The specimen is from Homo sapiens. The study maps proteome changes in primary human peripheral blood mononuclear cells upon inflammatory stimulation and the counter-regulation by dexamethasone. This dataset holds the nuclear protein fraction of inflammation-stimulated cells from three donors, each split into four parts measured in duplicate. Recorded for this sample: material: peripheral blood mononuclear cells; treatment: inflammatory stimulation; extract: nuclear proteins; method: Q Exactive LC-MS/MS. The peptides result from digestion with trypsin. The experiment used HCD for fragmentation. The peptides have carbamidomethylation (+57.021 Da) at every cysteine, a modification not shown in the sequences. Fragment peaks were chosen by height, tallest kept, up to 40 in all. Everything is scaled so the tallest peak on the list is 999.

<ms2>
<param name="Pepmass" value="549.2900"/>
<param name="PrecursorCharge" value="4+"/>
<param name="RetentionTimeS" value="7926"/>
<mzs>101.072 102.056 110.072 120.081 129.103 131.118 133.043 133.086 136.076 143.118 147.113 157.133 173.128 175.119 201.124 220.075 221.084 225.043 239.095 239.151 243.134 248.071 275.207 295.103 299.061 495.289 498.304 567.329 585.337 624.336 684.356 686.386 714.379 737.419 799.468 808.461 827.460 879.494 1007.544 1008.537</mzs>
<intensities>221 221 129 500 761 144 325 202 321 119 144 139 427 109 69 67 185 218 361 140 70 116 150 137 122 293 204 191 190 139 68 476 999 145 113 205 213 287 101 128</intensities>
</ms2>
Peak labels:
y1 +K	147.113
y2 +K	275.207
y4 +GY	495.289
y5 +E	624.336
y6 +L	737.419
y7 +A	808.461
y8 +A	879.494
y9 +Q	1007.544
y12 2+ +CSL	684.356
b4	498.304
b5 +S	585.337
b6 +E	714.379
b7 +L	827.460
y1-H2O	129.103
b2-NH3	239.151
b5-H2O	567.329
a6	686.386
a7	799.468
int SL-CO	173.128
int SL	201.124
int CS-CO	220.075
int LE	243.134
int CS	248.071
imm. Q	101.072
imm. E	102.056
imm. C(cam)	133.043
imm. Y	136.076
Likeliest peptide: VRLESELCSLQAALEGYKK (90%)
Modifications: only the fixed ones | Elemental formula: C95H160N26O31S | Error: -7.0 ppm | Share of listed intensity explained: 73% | Backbone bonds with an ion: 12 of 18 | Protein match: Keratin, type II cuticular Hb2 (KRT82, Q9NSB4) | Precursor neutral mass: 2193.131 Da | Residues whose order the peaks leave open: V1-E4, C8-L10, G16-Y17